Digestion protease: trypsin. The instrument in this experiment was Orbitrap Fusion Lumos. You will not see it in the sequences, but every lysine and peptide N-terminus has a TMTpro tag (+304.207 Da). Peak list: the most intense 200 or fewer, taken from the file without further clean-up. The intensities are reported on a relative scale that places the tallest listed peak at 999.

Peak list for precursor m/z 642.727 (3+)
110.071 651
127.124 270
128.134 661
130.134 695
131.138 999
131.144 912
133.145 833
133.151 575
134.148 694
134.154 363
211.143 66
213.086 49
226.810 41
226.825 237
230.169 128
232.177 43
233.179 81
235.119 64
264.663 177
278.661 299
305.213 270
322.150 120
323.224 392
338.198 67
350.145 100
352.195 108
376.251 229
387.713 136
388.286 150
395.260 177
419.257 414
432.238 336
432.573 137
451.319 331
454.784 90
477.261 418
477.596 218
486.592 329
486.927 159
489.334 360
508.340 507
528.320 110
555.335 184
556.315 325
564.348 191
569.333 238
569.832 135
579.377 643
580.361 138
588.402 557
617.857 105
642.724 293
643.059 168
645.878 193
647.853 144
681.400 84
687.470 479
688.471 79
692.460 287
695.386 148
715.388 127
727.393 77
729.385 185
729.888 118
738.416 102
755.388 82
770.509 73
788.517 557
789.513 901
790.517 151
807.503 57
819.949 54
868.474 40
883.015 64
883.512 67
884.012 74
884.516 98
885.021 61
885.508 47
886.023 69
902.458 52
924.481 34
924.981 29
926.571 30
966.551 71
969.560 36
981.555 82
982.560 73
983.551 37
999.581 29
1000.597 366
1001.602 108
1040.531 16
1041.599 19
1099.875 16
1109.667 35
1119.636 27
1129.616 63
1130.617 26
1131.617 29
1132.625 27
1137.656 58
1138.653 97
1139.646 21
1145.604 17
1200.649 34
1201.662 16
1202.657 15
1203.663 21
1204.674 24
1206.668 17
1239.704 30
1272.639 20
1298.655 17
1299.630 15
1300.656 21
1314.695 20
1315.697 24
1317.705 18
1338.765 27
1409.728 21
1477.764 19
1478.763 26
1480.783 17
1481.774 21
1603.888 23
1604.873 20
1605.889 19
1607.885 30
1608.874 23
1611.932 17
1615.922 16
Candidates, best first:
#1 AIVVTPDHPLAGK	99%
PTMs: only the fixed ones | Molecular formula: C76[13C]14H150N18[15N]4O23 | Calculated monoisotopic mass: 1925.1595 Da | Share of listed intensity explained: 64% | Bond coverage: 12 of 12 | Order not shown by the fragments: none
Annotated peaks:
| m/z | ion |
|---|---|
| 110.071 | immonium H |
| 127.124 | reporter ion |
| 128.134 | reporter ion |
| 130.134 | reporter ion |
| 131.138 | reporter ion |
| 131.144 | reporter ion |
| 133.145 | reporter ion |
| 133.151 | reporter ion |
| 134.148 | reporter ion |
| 134.154 | reporter ion |
| 211.143 | internal-PL |
| 213.086 | internal-PD |
| 235.119 | internal-HP |
| 305.213 | tag ion |
| 350.145 | internal-PDH |
| 376.251 | b1 |
| 395.260 | y5++ |
| 451.319 | y1 |
| 489.334 | b2 |
| 508.340 | y2 |
| 569.333 | b8++ |
| 569.832 | b8++ M+1 |
| 579.377 | y3 |
| 588.402 | b3 |
| 617.857 | b9++ |
| 642.724 | parent+++ |
| 643.059 | parent+++ M+1 |
| 687.470 | b4 |
| 688.471 | b4 M+1 |
| 692.460 | y4 |
| 770.509 | b5-H2O |
| 788.517 | b5 |
| 789.513 | y5 |
| 790.517 | y5 M+1 |
| 926.571 | y6 |
| 1000.597 | b7 |
| 1001.602 | b7 M+1 |
| 1041.599 | y7 |
| 1109.667 | a8 |
| 1119.636 | b8-H2O |
| 1137.656 | b8 |
| 1138.653 | y8 |
| 1239.704 | y9 |
| 1338.765 | y10 |